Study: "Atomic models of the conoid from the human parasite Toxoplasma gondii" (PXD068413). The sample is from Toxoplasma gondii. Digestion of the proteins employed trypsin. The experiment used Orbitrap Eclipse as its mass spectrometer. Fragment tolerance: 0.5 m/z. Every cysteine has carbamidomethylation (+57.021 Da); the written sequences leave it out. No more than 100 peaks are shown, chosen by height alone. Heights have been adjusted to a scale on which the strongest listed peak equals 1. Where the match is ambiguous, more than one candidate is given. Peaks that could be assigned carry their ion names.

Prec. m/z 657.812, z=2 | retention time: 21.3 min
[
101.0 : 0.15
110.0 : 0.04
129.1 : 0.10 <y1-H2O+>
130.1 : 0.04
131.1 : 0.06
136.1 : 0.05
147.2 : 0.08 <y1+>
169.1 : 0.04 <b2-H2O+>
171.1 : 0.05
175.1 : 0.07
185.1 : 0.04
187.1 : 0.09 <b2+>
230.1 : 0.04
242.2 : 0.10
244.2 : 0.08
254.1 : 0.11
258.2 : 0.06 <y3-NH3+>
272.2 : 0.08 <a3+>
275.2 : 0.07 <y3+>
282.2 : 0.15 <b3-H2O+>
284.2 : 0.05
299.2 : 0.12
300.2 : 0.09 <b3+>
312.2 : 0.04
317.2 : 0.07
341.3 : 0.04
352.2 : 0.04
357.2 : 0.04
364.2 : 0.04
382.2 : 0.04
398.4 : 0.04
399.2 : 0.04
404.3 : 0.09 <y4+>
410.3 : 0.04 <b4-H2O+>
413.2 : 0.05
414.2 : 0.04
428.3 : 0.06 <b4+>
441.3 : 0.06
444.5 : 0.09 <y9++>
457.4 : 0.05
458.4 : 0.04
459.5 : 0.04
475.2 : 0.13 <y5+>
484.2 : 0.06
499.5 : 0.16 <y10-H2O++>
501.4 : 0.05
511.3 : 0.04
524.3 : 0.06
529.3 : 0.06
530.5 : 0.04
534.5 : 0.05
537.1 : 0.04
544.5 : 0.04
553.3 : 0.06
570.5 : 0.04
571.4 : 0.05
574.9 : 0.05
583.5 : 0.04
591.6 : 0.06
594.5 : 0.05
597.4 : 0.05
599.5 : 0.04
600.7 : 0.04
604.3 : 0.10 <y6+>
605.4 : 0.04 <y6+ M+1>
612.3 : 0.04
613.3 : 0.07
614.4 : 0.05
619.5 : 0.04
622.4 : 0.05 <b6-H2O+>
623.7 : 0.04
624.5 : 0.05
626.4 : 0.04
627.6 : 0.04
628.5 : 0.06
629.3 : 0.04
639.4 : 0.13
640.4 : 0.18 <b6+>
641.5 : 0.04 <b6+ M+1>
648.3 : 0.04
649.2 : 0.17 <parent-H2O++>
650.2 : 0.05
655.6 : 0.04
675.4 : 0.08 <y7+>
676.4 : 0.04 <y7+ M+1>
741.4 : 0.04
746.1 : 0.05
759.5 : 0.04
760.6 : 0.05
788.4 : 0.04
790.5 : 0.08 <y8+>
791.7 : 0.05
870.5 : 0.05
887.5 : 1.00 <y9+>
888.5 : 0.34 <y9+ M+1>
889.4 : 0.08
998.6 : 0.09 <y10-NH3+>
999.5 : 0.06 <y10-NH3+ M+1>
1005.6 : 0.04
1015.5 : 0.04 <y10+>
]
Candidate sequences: {"EGLQPDAEAEGAK": "firm"}
Bonds covered: 10 of 12; Protein match: Uncharacterized protein (TGME49_225020, S8G5Q1); Residues: 380-392; Neutral mass: 1313.609 Da